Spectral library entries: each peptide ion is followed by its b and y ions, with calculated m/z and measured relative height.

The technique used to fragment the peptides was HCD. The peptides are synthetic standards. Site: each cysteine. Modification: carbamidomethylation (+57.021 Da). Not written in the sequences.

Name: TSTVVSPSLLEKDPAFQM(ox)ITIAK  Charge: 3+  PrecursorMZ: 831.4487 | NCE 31
- [147.113, 153] [y1]
- [189.087, 328] [b2]
- [218.150, 246] [y2]
- [290.135, 271] [b3]
- [331.234, 144] [y3]
- [389.203, 347] [b4]
- [432.282, 255] [y4]
- [484.268, 53] [y8++]
- [488.271, 123] [b5]
- [545.366, 65] [y5]
- [568.313, 144] [y10++]
- [689.874, 34] [y12++]
- [692.401, 51] [y6]
- [754.395, 92] [y13++]
- [810.937, 89] [y14++]
- [820.460, 126] [y7]
- [836.943, 42] [b16++]
- [867.479, 106] [y15++]
- [910.995, 61] [y16++]
- [959.521, 866] [y17++]
- [967.528, 117] [y8]
- [1003.037, 1000] [y18++]
- [1038.565, 65] [y9]
- [1052.572, 859] [y19++]
- [1102.106, 216] [y20++]
- [1135.618, 503] [y10]
- [1152.630, 217] [y21++]
- [1250.645, 246] [y11]
- [1378.740, 163] [y12]
- [1507.782, 121] [y13]

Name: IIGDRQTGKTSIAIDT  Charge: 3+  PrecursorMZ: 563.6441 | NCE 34
- [120.066, 1000] [y1]
- [227.175, 346] [b2]
- [235.092, 753] [y2]
- [284.197, 23] [b3]
- [348.177, 22] [y3]
- [399.224, 20] [b4]
- [419.214, 6] [y4]
- [485.277, 51] [b9++]
- [535.801, 156] [b10++]
- [555.325, 83] [b5]
- [579.317, 180] [b11++]
- [635.859, 46] [b12++]
- [645.854, 11] [y12++]
- [671.378, 149] [b13++]
- [683.383, 57] [b6]
- [720.377, 17] [y7]
- [727.920, 25] [b14++]
- [731.878, 98] [y14++]
- [784.431, 104] [b7]
- [785.433, 97] [b15++]
- [788.420, 30] [y15++]
- [841.453, 94] [b8]
- [969.548, 128] [b9]
- [1070.595, 32] [b10]
- [1157.627, 43] [b11]
- [1270.711, 13] [b12]
- [1341.749, 17] [b13]

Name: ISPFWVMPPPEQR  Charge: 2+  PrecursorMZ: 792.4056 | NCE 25
- [175.119, 6] [y1]
- [201.123, 7] [b2]
- [298.176, 3] [b3]
- [303.178, 24] [y2]
- [362.193, 5] [y6++]
- [427.713, 3] [y7++]
- [432.220, 12] [y3]
- [445.245, 27] [b4]
- [529.273, 10] [y4]
- [570.287, 12] [y9++]
- [626.326, 53] [y5]
- [631.324, 92] [b5]
- [692.348, 275] [y11++]
- [723.378, 1000] [y6]
- [730.392, 180] [b6]
- [735.864, 44] [y12++]
- [854.419, 404] [y7]
- [861.433, 204] [b7]
- [953.487, 230] [y8]
- [958.486, 16] [b8]
- [1139.567, 92] [y9]
- [1286.635, 14] [y10]
- [1383.688, 10] [y11]

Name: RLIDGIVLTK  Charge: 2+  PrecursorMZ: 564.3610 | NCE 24
- [147.113, 418] [y1]
- [248.160, 755] [y2]
- [334.708, 45] [b6++]
- [361.245, 367] [y3]
- [384.242, 167] [b7++]
- [440.784, 178] [b8++]
- [460.313, 105] [y4]
- [491.308, 312] [b9++]
- [498.303, 716] [b4]
- [630.419, 558] [y6]
- [668.409, 330] [b6]
- [745.445, 61] [y7]
- [767.477, 895] [b7]
- [880.561, 1000] [b8]
- [971.614, 57] [y9]
- [981.609, 521] [b9]

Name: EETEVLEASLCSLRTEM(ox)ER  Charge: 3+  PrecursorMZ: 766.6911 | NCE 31
- [175.119, 176] [y1]
- [259.092, 145] [b2]
- [304.162, 5] [y2]
- [360.140, 60] [b3]
- [451.197, 14] [y3]
- [489.183, 75] [b4]
- [519.256, 12] [y8++]
- [588.251, 36] [b5]
- [599.271, 28] [y9++]
- [655.813, 50] [y10++]
- [699.329, 160] [y11++]
- [734.848, 418] [y12++]
- [799.369, 647] [y13++]
- [855.911, 1000] [y14++]
- [905.445, 369] [y15++]
- [969.967, 152] [y16++]
- [1020.490, 211] [y17++]

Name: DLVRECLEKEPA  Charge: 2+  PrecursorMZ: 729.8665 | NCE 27
- [187.108, 889] [y2]
- [229.118, 28] [b2]
- [316.150, 55] [y3]
- [387.184, 19] [b6++]
- [444.245, 46] [y4]
- [508.247, 9] [b8++]
- [573.288, 16] [y5]
- [613.330, 16] [b5]
- [636.816, 1000] [b10++]
- [672.353, 50] [y11++]
- [685.343, 179] [b11++]
- [773.361, 26] [b6]
- [886.445, 70] [b7]
- [1015.488, 212] [b8]
- [1143.583, 182] [b9]
- [1272.625, 338] [b10]

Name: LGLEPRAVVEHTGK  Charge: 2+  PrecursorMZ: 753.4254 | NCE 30
- [147.113, 388] [y1]
- [171.113, 36] [b2]
- [204.134, 579] [y2]
- [284.197, 78] [b3]
- [305.182, 768] [y3]
- [413.239, 100] [b4]
- [442.241, 310] [y4]
- [532.809, 40] [b10++]
- [547.309, 499] [y10++]
- [571.283, 104] [y5]
- [601.338, 490] [b11++]
- [611.831, 36] [y11++]
- [651.862, 635] [b12++]
- [666.393, 33] [b6]
- [670.352, 68] [y6]
- [680.373, 458] [b13++]
- [696.883, 102] [y13++]
- [836.499, 101] [b8]
- [935.567, 242] [b9]
- [1064.610, 1000] [b10]
- [1093.611, 155] [y10]
- [1201.669, 464] [b11]

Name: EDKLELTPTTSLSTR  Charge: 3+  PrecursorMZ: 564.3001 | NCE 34
- [175.119, 170] [y1]
- [238.645, 10] [y4++]
- [245.077, 6] [b2]
- [276.167, 52] [y2]
- [332.685, 14] [y6++]
- [363.199, 397] [y3]
- [373.172, 66] [b3]
- [383.209, 57] [y7++]
- [415.219, 11] [b7++]
- [431.735, 465] [y8++]
- [463.745, 12] [b8++]
- [476.283, 364] [y4]
- [482.259, 55] [y9++]
- [486.256, 116] [b4]
- [514.269, 10] [b9++]
- [563.315, 725] [y5]
- [564.793, 338] [b10++]
- [615.298, 168] [b5]
- [664.362, 1000] [y6]
- [728.383, 167] [b6]
- [765.410, 624] [y7]
- [829.430, 164] [b7]
- [862.463, 818] [y8]
- [963.511, 15] [y9]
- [1027.531, 13] [b9]

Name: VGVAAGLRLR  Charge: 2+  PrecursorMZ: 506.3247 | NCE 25
- [157.097, 99] [b2]
- [175.119, 1000] [y1]
- [256.166, 422] [b3]
- [288.203, 233] [y2]
- [307.708, 56] [y5++]
- [327.203, 234] [b4]
- [343.227, 192] [y6++]
- [378.746, 304] [y7++]
- [398.240, 207] [b5]
- [428.280, 445] [y8++]
- [444.304, 74] [y3]
- [455.261, 63] [b6]
- [456.791, 488] [y9++]
- [557.388, 57] [y4]
- [568.345, 79] [b7]
- [614.410, 321] [y5]
- [685.447, 261] [y6]
- [724.446, 217] [b8]
- [756.484, 323] [y7]
- [837.531, 516] [b9]
- [855.552, 169] [y8]

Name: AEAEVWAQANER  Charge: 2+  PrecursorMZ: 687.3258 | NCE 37
- [175.119, 203] [y1]
- [201.087, 1000] [b2]
- [272.124, 361] [b3]
- [304.162, 51] [y2]
- [401.167, 234] [b4]
- [418.204, 73] [y3]
- [437.712, 4] [y7++]
- [487.246, 7] [y8++]
- [489.242, 171] [y4]
- [500.235, 27] [b5]
- [617.300, 237] [y5]
- [686.314, 23] [b6]
- [688.337, 605] [y6]
- [757.352, 13] [b7]
- [874.417, 951] [y7]
- [956.447, 14] [b9]
- [973.485, 297] [y8]
- [1102.528, 101] [y9]
- [1173.565, 102] [y10]

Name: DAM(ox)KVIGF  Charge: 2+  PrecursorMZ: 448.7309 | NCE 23
- [166.086, 491] [y1]
- [187.071, 217] [b2]
- [223.108, 1000] [y2]
- [334.107, 109] [b3]
- [336.192, 137] [y3]
- [355.699, 129] [y6++]
- [366.191, 25] [b7++]
- [391.217, 178] [y7++]
- [435.260, 19] [y4]
- [462.202, 83] [b4]
- [561.270, 362] [b5]
- [563.355, 283] [y5]
- [674.354, 799] [b6]
- [710.391, 514] [y6]
- [731.376, 336] [b7]